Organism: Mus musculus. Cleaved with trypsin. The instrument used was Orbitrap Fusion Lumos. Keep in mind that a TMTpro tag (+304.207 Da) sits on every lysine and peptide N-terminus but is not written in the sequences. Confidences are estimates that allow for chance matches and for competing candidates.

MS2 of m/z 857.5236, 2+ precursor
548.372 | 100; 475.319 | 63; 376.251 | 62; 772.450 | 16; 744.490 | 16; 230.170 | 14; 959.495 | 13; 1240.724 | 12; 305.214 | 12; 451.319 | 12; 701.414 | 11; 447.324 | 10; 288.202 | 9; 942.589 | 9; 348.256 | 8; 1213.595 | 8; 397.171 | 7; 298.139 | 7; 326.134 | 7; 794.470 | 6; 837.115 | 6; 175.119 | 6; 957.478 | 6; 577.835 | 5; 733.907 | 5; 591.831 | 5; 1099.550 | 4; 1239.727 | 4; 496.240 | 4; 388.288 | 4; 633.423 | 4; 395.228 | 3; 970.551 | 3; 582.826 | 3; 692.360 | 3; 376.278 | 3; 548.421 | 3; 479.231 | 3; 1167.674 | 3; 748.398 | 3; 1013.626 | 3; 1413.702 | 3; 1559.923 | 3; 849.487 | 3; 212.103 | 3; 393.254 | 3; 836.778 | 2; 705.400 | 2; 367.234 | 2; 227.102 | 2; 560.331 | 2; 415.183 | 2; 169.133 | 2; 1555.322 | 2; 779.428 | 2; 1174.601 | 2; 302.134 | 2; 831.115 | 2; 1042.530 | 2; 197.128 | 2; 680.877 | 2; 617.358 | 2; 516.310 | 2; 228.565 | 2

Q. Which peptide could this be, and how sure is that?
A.
* AVPEAPTPVPK - 0.99

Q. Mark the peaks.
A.
451.319	y1
548.372	y2
744.490	y4
942.589	y6
1013.626	y7
1239.727	y9
376.251	b1
475.319	b2
701.414	b4
772.450	b5
970.551	b7
348.256	a1
447.324	a2
169.133	int VP-CO
197.128	int VP
227.102	int PE
298.139	int PEA
395.228	int PTPV
496.240	int PEAPT
305.214	whole tag

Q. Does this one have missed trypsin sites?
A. The peptide contains none.